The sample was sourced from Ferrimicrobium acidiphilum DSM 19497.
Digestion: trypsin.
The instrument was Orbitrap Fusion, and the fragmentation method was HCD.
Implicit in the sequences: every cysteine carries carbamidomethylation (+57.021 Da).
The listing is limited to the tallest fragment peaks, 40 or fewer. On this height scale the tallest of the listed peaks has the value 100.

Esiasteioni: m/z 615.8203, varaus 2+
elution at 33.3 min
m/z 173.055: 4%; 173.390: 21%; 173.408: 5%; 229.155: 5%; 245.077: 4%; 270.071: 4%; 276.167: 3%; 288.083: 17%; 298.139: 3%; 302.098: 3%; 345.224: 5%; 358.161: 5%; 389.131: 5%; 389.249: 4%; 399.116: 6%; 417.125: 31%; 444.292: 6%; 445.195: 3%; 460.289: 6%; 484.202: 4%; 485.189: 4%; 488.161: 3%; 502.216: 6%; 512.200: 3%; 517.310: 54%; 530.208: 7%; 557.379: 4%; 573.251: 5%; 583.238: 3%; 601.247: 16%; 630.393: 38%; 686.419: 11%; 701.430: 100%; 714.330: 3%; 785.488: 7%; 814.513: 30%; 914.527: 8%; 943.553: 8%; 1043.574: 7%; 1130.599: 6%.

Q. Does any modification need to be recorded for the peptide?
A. Yes: deamidation on Q4.

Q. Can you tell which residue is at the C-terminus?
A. R = arginine.

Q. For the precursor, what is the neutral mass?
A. Result 1229.626 Da; calc: (m/z − 1.00728) × 2.

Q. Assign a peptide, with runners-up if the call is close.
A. DGDQ[Deamidated]IAIGALTR 0.99

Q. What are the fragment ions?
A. 276.167 y2 +TR; 389.249 y3 +L; 460.289 y4 +A; 517.310 y5 +G; 630.393 y6 +I; 701.430 y7 +A; 814.513 y8 +I; 943.553 y9 +Q[Deamidated]; 173.055 b2 +DG; 288.083 b3 +D; 417.125 b4 +Q[Deamidated]; 530.208 b5 +I; 601.247 b6 +A; 714.330 b7 +I; 270.071 b3-H2O; 399.116 b4-H2O; 512.200 b5-H2O; 583.238 b6-H2O; 389.131 a4; 502.216 a5; 573.251 a6; 245.077 DQ[Deamidated] internal; 302.098 GDQ[Deamidated] internal; 358.161 DQ[Deamidated]I internal